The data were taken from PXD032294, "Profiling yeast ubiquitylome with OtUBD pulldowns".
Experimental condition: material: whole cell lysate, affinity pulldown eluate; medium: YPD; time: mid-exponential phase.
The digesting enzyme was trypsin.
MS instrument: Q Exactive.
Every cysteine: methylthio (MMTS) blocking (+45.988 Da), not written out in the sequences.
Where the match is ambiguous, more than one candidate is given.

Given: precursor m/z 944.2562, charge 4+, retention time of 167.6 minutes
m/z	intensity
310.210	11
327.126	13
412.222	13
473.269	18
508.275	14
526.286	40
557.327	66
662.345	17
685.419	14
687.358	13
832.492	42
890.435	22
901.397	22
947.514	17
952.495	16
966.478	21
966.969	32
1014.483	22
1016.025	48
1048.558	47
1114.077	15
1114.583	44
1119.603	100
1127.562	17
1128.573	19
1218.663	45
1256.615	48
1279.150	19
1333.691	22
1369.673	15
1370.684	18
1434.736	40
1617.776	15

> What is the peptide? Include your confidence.
IREDSANDLLELTFKDAVPVLTDVATDFKPELAK
P(correct): 99%
Also possible: none

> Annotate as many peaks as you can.
y5 (557.327); y6 +K (685.419); y7 +F (832.492); y8 +D (947.514); y9 +T (1048.558); y10 +A (1119.603); y11 +V (1218.663); y12 +D (1333.691); y13 +T (1434.736); b8 (901.397); b9 +L (1014.483); b10 +L (1127.562); b11 +E (1256.615); b12 +L (1369.673); b14 +TF (1617.776); b17++ +KDA (966.478); b18++ +V (1016.025); b20++ +PV (1114.077); internal-PVL (310.210); internal-PVLTD (526.286); b10 isotope (1128.573); b12 isotope (1370.684)

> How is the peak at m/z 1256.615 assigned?
The peak at m/z 1256.615 belongs to b11, i.e. the first 11 residues (IREDSANDLLE), charge 1+.

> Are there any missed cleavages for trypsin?
The sequence shows 2: after R2 and K15.